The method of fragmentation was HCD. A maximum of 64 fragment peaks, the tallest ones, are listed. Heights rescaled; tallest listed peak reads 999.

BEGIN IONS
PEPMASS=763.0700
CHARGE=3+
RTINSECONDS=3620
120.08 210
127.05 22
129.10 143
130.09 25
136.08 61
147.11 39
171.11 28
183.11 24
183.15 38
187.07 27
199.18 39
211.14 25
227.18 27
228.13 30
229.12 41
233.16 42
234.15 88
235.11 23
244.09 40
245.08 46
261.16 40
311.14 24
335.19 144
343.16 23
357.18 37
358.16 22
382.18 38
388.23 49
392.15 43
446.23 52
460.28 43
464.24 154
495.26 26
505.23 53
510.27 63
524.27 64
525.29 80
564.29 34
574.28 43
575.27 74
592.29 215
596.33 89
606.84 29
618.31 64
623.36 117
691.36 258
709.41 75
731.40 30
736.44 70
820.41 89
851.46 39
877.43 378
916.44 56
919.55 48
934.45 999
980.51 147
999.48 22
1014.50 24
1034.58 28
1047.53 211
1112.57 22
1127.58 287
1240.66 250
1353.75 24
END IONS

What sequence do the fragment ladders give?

A neutral mass of 2286.188 Da follows from the precursor at m/z 763.0700 with charge 3+.

y series, read from the C-terminus, starting from water plus a proton (19.018):
y1 147.11: +128.09 = K
y2 234.15: +87.04 = S
y3 335.19: +101.04 = T
y4 464.24: +129.05 = E
y5 592.29: +128.05 = Q
y6 691.36: +99.07 = V
y7 820.41: +129.05 = E
y8 877.43: +57.02 = G
y9 934.45: +57.02 = G
y10 1047.53: +113.08 = L/I
Step from the final y ion to the whole peptide (MH+): 1239.67 = residues left unassigned

With a proton (1.007) as the starting point, the b ladder from the N-terminus reads:
b(n) 510.27: +509.26 = residues left unassigned
b(n) 623.36: +113.09 = L/I
b(n) 736.44: +113.08 = L/I
b(n) 851.46: +115.02 = D
b(n) 980.51: +129.05 = E
b(n) 1127.58: +147.07 = F
b(n) 1240.66: +113.08 = L/I
b(n) 1353.75: +113.09 = L/I

That gives <509.26>LLDEFLLGGEVQETSK; these steps do not settle the rest. Any L could be I.

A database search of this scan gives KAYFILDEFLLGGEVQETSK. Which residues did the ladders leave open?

KAYF accounts for the 509.26 gap (calc. 509.264).
Total: 2286.178 Da calculated, 2286.188 Da from the precursor.

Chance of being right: 99%
What each peak is:
m/z 147.11: y1
m/z 234.15: y2
m/z 335.19: y3
m/z 464.24: y4
m/z 592.29: y5
m/z 691.36: y6
m/z 820.41: y7
m/z 877.43: y8
m/z 934.45: y9
m/z 1047.53: y10
m/z 524.27: y10^2
m/z 510.27: b4
m/z 623.36: b5
m/z 736.44: b6
m/z 851.46: b7
m/z 980.51: b8
m/z 1127.58: b9
m/z 564.29: b9^2
m/z 1240.66: b10
m/z 1353.75: b11
m/z 129.10: y1-18
m/z 130.09: y1-17
m/z 446.23: y4-18
m/z 575.27: y5-17
m/z 916.44: y9-18
m/z 183.11: b2-17
m/z 171.11: internal LG
m/z 187.07: internal GE
m/z 199.18: internal IL-28
m/z 227.18: internal IL
m/z 228.13: internal VQ
m/z 229.12: internal LD
m/z 233.16: internal FI-28
m/z 235.11: internal AY
m/z 244.09: internal GGE
m/z 245.08: internal DE
m/z 261.16: internal FI
m/z 311.14: internal YF
m/z 343.16: internal GGEV
m/z 357.18: internal EVQ
m/z 358.16: internal LDE
m/z 382.18: internal AYF
m/z 392.15: internal DEF
m/z 495.26: internal AYFI
m/z 505.23: internal LDEF
m/z 120.08: imm. F
m/z 136.08: imm. Y